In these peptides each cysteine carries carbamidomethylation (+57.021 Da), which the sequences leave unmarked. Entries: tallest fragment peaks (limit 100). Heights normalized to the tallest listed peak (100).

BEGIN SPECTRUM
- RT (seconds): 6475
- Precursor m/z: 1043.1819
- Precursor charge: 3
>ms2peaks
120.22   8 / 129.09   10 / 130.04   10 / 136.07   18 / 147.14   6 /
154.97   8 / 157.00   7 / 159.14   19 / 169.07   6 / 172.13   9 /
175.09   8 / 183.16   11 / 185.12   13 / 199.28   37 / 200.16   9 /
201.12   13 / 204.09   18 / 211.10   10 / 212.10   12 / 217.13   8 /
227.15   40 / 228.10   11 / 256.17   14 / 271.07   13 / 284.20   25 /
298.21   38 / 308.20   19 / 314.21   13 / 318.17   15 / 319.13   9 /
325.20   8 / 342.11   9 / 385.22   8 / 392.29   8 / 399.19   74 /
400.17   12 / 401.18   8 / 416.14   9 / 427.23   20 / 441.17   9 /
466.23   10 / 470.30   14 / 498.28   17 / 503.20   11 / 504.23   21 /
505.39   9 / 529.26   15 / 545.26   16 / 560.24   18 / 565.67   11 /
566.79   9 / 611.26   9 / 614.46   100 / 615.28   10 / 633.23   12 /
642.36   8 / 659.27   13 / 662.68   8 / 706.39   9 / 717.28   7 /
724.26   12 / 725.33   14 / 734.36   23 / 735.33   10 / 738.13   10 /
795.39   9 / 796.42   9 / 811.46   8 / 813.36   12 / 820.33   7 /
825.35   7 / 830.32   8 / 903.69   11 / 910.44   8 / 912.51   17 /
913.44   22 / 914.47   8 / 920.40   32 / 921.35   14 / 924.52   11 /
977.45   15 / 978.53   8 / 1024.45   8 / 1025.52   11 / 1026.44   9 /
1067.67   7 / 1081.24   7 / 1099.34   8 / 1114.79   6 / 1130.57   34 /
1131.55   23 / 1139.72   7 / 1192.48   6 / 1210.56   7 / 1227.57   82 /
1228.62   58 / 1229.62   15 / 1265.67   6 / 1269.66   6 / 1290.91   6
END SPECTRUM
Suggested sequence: LIAEPWDVGPGGYQVGNFPPLWTEWNGK [confident]
Molecular formula: C149H207N35O40; Precursor error: -0.0 ppm; Intensity explained: 47%; Backbone bonds with an ion: 17 of 27; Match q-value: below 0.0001; Protein's organism: Mycolicibacterium smegmatis; Residues the ladder does not order: P5-D7, G9-P10, Y13-G16, N17-F18, P20-L21
Assigned peaks: 129.09: y1-18, 130.04: y1-17, 136.07: Y immonium, 147.14: y1, 159.14: W immonium, 199.28: a2, 204.09: y2, 227.15: b2, 298.21: b3, 318.17: y3, 427.23: b4, 504.23: y4, 614.46: y10(2+), 633.23: y5, 717.28: y6-17, 734.36: y6, 735.33: y6 iso1, 811.46: b16-18(2+), 820.33: b16(2+), 825.35: b7, 920.40: y7, 921.35: y7 iso1, 924.52: b8, 1025.52: y18(2+), 1130.57: y9, 1131.55: y9 iso1, 1192.48: b12, 1210.56: y10-17, 1227.57: y10, 1228.62: y10 iso1

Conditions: Biological source: Mycolicibacterium smegmatis. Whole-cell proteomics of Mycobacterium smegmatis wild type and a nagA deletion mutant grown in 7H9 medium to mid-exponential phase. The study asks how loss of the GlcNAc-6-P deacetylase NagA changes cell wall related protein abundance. Cells grown in 7H9 to OD600 0.8, lysed by lysozyme, bead-beating and sonication; proteins run briefly on SDS-PAGE, in-gel trypsin digestion; nanoLC on Orbitrap Fusion, HCD, label-free. Peptides were produced with trypsin as the protease. MS used: Orbitrap Fusion. The fragment scans are low resolution (about ±0.5 m/z).